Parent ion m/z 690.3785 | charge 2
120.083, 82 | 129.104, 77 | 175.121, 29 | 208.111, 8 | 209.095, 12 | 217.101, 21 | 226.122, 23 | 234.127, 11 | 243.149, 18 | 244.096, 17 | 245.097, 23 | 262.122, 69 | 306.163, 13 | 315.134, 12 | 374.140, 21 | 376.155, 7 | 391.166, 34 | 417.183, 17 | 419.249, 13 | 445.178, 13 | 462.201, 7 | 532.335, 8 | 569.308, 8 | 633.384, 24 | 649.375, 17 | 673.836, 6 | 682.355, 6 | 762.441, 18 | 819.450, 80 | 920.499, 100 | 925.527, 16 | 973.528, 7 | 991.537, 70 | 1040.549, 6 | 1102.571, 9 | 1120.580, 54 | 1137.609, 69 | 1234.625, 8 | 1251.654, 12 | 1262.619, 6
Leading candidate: KNPDYIFVIDR
Est. probability: 0.99
Alternatives: none
Modifications: none
Chemical formula: C64H98N16O18
Precursor mass error: +13.0 ppm
Intensity explained: 33%
Bonds covered: 6 of 10
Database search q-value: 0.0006
Taxon: Brochothrix thermosphacta
Measured neutral mass: 1378.742 Da
Residues the ladder does not order: Y5-I6, F7-D10
Peak assignments: imm. F = 120.08 | y9 = 1137.61 | y9-17 = 1120.58 | y1 = 175.12 | b2-17 = 226.12 | b2 = 243.15 | y5 = 649.38 | y7 = 925.53 | y10 = 1251.65 | y9(2+) = 569.31 | y10-17 = 1234.63 | int(PDY) = 376.16 | y8 = 1040.55
Further peaks fit a co-eluting peptide: FNEATGETLLMR/2 at m/z 691.35, with b2 = 262.12 | y2 = 306.16 | b3 = 391.17 | y3 = 419.25 | b4 = 462.20 | y4 = 532.34 | y5 = 633.38 | y7 = 819.45 | y8 = 920.50 | y9 = 991.54

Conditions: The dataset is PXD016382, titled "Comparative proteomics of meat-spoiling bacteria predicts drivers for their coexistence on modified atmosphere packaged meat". Sample details: material: bacterial cells; medium: meat simulation medium; time: exponential growth phase. Enzyme used for proteolysis: trypsin. Fragmentation was carried out by HCD, with Q Exactive HF-X as the instrument.